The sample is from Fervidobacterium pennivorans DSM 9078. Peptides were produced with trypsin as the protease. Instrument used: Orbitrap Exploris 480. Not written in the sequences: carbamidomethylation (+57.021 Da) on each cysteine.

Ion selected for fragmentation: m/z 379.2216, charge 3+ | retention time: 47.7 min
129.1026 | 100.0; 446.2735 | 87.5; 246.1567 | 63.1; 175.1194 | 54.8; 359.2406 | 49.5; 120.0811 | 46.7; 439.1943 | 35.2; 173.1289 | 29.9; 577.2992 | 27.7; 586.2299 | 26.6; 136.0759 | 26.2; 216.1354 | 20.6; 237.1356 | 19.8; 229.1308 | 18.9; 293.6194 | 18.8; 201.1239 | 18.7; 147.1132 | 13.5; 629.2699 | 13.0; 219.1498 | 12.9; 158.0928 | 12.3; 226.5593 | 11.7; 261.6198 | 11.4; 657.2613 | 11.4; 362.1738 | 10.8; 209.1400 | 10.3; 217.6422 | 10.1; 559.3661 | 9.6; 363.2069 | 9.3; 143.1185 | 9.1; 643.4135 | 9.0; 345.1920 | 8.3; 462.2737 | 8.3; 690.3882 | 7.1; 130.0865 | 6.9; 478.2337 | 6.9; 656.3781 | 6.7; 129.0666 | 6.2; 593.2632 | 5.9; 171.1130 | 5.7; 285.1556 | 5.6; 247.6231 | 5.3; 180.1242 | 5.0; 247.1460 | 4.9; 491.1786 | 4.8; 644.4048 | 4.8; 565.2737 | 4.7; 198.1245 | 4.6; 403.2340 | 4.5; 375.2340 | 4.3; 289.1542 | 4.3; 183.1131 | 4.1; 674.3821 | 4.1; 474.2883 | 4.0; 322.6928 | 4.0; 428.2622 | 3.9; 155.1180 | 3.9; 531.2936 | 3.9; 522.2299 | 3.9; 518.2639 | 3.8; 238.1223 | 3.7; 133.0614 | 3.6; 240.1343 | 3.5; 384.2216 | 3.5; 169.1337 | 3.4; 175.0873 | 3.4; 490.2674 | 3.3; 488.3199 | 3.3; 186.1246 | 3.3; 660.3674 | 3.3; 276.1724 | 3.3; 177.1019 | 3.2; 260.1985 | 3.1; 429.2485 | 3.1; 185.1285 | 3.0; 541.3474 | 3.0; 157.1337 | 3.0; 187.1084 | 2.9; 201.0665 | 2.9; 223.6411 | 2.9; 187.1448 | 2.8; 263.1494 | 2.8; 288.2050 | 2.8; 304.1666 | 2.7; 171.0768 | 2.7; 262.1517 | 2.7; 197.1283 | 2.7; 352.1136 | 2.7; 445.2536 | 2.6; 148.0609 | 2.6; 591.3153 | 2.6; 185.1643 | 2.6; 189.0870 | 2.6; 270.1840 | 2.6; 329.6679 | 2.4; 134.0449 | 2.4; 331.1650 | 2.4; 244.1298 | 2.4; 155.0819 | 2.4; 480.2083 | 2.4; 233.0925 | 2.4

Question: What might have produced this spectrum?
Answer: SKFVDLSIAR
Probability: 99%
Next best: nothing close

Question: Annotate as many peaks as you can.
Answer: y1 = 175.1194, y2 = 246.1567, y3 = 359.2406, y3++ = 180.1242, y4 = 446.2735, y4++ = 223.6411, y5 = 559.3661, y6 = 674.3821, b2 = 216.1354, b3 = 363.2069, b4 = 462.2737, b5 = 577.2992, b5++ = 289.1542, b6 = 690.3882, y1-NH3 = 158.0928, y2-NH3 = 229.1308, y4-H2O = 428.2622, y4-NH3 = 429.2485, y5-H2O = 541.3474, y6-H2O = 656.3781, b2-H2O = 198.1245, b3-H2O = 345.1920, int IA-CO = 157.1337, int LS-CO = 173.1289, int LS-H2O = 183.1131, int IA = 185.1285, int LS = 201.1239, int FV-CO = 219.1498, int FV = 247.1460, int KF = 276.1724, int FVD = 362.1738, int KFVD = 490.2674, imm F = 120.0811

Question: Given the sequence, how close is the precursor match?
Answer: Calculation gives m/z 379.2205, hence an error of +2.9 ppm.

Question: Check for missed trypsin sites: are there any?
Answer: Yes; the enzyme missed 1, after K2.